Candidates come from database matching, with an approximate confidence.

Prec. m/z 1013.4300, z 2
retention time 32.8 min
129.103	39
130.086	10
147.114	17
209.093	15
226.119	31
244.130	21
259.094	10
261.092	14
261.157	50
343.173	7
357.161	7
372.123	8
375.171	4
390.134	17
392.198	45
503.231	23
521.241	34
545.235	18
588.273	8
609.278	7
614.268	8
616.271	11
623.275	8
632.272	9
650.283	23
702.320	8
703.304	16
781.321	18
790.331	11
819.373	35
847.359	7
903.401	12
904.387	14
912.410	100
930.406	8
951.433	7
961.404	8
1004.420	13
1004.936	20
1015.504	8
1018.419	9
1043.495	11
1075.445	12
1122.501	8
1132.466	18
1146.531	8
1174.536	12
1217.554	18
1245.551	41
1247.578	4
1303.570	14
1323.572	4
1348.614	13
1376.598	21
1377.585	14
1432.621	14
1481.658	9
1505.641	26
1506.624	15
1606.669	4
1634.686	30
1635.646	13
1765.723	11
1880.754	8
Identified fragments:
| m/z | ion |
|---|---|
| 129.10 | y(1)-H2O |
| 130.09 | y(1)-NH3 |
| 147.11 | y(1) |
| 244.13 | y(2)-NH3 |
| 259.09 | internal EE |
| 261.09 | internal ME |
| 261.16 | y(2) |
| 343.17 | internal AN[+0.9840]R |
| 372.12 | internal MEE-H2O |
| 375.17 | y(3)-NH3 |
| 390.13 | internal MEE |
| 392.20 | y(3) |
| 503.23 | y(4)-H2O |
| 521.24 | y(4) |
| 545.24 | b(5) |
| 588.27 | a(6) |
| 614.27 | b(15)-H2O^2+ |
| 616.27 | b(6) |
| 623.28 | b(15)^2+ |
| 632.27 | y(5)-H2O |
| 650.28 | y(5) |
| 703.30 | b(7) |
| 781.32 | y(6) |
| 790.33 | b(8) |
| 819.37 | y(17)^2+ |
| 847.36 | b(9) |
| 903.40 | y(19)-H2O^2+ |
| 904.39 | b(10) |
| 912.41 | y(19)^2+ |
| 951.43 | y(8) |
| 961.40 | b(11) |
| 1004.42 | precursor-H2O^2+ |
| 1004.94 | precursor-NH3^2+ |
| 1018.42 | b(12) |
| 1075.45 | b(13) |
| 1122.50 | y(11) |
| 1132.47 | b(14) |
| 1217.55 | a(15) |
| 1245.55 | b(15) |
| 1323.57 | y(14) |
| 1376.60 | b(16) |
| 1481.66 | y(16) |
| 1505.64 | b(17) |
| 1634.69 | b(18) |
| 1765.72 | b(19) |
Assignment: SDAN[+0.9840]RASSGGGGGGLMEEMNK (confidence 90%)
Precursor error: -3.6 ppm | Matched intensity: 80% | Protein match: Ena/VASP-like protein (EVL, Q9UI08) | Protein's organism: Homo sapiens | Neutral mass: 2024.845 Da

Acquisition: The sample was taken from Homo sapiens. Proteolysis: trypsin. Fragment ions were generated by HCD.